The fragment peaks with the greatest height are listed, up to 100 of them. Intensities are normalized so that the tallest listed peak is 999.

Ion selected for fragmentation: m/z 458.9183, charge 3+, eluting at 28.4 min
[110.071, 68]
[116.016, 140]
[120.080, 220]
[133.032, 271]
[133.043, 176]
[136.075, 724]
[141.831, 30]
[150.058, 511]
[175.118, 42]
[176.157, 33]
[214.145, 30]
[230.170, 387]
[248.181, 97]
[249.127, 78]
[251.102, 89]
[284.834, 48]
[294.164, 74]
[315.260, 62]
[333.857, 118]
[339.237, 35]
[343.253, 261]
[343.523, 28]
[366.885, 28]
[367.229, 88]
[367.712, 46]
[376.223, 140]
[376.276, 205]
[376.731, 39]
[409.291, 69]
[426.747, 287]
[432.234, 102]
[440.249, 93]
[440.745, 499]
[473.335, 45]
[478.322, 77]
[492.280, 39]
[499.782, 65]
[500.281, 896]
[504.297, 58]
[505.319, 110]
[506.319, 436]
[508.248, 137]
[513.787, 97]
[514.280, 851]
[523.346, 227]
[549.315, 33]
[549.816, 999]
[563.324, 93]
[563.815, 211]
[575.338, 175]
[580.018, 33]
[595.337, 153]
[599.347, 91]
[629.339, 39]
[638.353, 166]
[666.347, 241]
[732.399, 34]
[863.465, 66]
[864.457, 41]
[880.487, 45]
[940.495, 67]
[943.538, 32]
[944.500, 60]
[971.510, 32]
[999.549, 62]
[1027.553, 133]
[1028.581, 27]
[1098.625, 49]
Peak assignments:
m/z 150.058: y_1
m/z 249.127: y_2
m/z 367.229: b_1
m/z 595.337: b_3
m/z 376.223: b_4^2
m/z 880.487: b_5
m/z 440.745: b_5^2
m/z 1027.553: b_6
m/z 514.280: b_6^2
m/z 563.815: b_7^2
m/z 367.712: b_4-NH3^2
m/z 863.465: b_5-NH3
m/z 432.234: b_5-NH3^2
m/z 339.237: a_1
m/z 110.071: imm. H
m/z 120.080: imm. F
m/z 230.170: cleaved tag
Leading candidate: (tmt)-HIDREFVVM (0.99)
Mods: a TMT 6/10/11-plex tag on the N-terminus
Organism: Homo sapiens
Cleavage: one end was not made by the enzyme

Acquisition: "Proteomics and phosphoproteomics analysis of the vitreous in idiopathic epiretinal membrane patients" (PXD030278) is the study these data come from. This one is from Homo sapiens. Experimental condition: material: vitreous humor. Digestion enzyme: trypsin. Instrument: Orbitrap Exploris 480; fragmentation: HCD.